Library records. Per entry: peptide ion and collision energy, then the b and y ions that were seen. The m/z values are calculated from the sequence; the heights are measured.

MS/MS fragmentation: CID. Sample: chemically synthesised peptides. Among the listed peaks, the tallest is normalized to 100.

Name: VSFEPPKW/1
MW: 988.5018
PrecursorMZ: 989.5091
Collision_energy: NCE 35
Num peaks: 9
333.192 3 y2
430.245 6 y3
527.298 100 y4
560.271 2 b5
656.340 5 y5
657.324 3 b6
785.419 13 b7
803.409 8 y6
890.441 3 y7

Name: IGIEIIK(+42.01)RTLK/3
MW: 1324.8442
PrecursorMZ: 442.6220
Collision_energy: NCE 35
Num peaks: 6
171.113 3 b2
400.771 1 y6²⁺
457.313 5 y7²⁺
521.835 19 y8²⁺
578.377 25 y9²⁺
606.887 100 y10²⁺

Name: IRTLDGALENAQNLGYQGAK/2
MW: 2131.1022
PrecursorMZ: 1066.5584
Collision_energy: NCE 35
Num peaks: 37
371.240 1 b3
403.230 4 y4
484.324 5 b4
566.293 5 y5
577.812 2 b11²⁺
582.294 3 y11²⁺
599.351 100 b5
623.315 17 y6
656.373 3 b6
727.410 7 b7
736.399 8 y7
783.915 1 b15²⁺
840.494 9 b8
850.442 12 y8
865.447 2 b16²⁺
929.476 2 b17²⁺
957.987 4 b18²⁺
969.536 20 b9
978.500 6 y9
993.506 5 b19²⁺
1010.016 3 y19²⁺
1049.537 23 y10
1083.579 13 b10
1154.616 9 b11
1163.580 19 y11
1282.675 17 b12
1292.623 6 y12
1396.718 12 b13
1405.707 6 y13
1509.802 21 b14
1533.766 96 y15
1566.823 7 b15
1648.792 3 y16
1729.887 8 b16
1857.945 7 b17
1862.924 2 y18
1914.967 1 b18

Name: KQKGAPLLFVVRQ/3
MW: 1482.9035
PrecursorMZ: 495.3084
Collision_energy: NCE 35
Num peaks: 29
147.076 7 y1
251.161 2 y4²⁺
257.161 2 b2
303.178 9 y2
305.687 2 b6²⁺
324.695 20 y5²⁺
362.229 26 b7²⁺
381.237 10 y6²⁺
385.256 4 b3
402.246 64 y3
418.771 69 b8²⁺
437.779 1 y7²⁺
442.277 2 b4
486.305 14 y8²⁺
501.314 54 y4
513.314 13 b5
521.824 2 y9²⁺
541.840 23 b10²⁺
591.374 8 b11²⁺
610.367 2 b6
614.382 3 y11²⁺
648.383 100 y5
669.424 54 b12²⁺
678.411 15 y12²⁺
723.451 15 b7
761.467 19 y6
836.535 17 b8
874.551 1 y7
983.604 2 b9

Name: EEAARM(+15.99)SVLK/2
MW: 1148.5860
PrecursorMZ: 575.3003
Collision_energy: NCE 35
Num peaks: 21
259.092 4 b2
260.197 25 y2
330.130 2 b3
359.265 4 y3
375.221 2 y6²⁺
396.171 2 b7²⁺
401.167 2 b4
410.739 6 y7²⁺
446.297 100 y4
502.247 8 b9²⁺
510.779 56 y9²⁺
557.268 42 b5
593.333 6 y5
704.303 3 b6
749.434 5 y6
791.335 6 b7
820.471 6 y7
890.404 66 b8
891.508 28 y8
1003.488 91 b9
1020.551 2 y9